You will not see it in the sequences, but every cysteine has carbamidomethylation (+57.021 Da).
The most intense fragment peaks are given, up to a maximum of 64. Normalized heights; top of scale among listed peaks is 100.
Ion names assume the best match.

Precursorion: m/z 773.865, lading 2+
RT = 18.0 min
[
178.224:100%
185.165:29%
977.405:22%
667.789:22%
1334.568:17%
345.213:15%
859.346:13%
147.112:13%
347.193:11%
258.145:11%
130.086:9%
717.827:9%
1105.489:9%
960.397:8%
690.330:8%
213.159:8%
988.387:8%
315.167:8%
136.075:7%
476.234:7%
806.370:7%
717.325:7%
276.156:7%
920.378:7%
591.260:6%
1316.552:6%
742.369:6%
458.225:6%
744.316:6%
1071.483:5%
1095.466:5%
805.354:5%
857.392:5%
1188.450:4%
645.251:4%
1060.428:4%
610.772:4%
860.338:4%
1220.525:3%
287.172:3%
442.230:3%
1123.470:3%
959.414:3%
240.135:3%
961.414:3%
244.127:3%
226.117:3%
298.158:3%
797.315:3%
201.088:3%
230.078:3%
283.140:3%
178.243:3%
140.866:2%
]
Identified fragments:
mz,ion
147.112,y1 +K
276.156,y2 +E
347.193,y3 +A
476.234,y4 +E
591.260,y5 +D
690.330,y6 +V
805.354,y7 +D
920.378,y8 +D
977.405,y9 +G
1105.489,y10 +K
1220.525,y11 +D
610.772,y11(2+)
1334.568,y13 +GG
667.789,y13(2+)
717.325,y14(2+) +V
213.159,b2 +LV
442.230,b5 +GGD
742.369,b8 +KGD
857.392,b9 +D
1071.483,b11 +VD
130.086,y1-NH3
258.145,y2-H2O
458.225,y4-H2O
1316.552,y13-H2O
185.165,a2
201.088,int. EA
230.078,int. GGD
244.127,int. DK
717.827,y14(2+) isotope
Shortlist:
- LVGGDKGDDVDEAEK, 99%
Formula: C63H103N17O28 | Matched intensity: 53% | Observed mass: 1545.715 Da | Order taken from the database: none

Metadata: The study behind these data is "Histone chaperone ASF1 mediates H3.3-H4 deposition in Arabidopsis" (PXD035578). Sample source (organism): Arabidopsis thaliana. Recorded for this sample: strain: Col-0; method: IP-MS, 140 min gradient, Orbitrap. Cleaved with trypsin. Fragmentation used: HCD.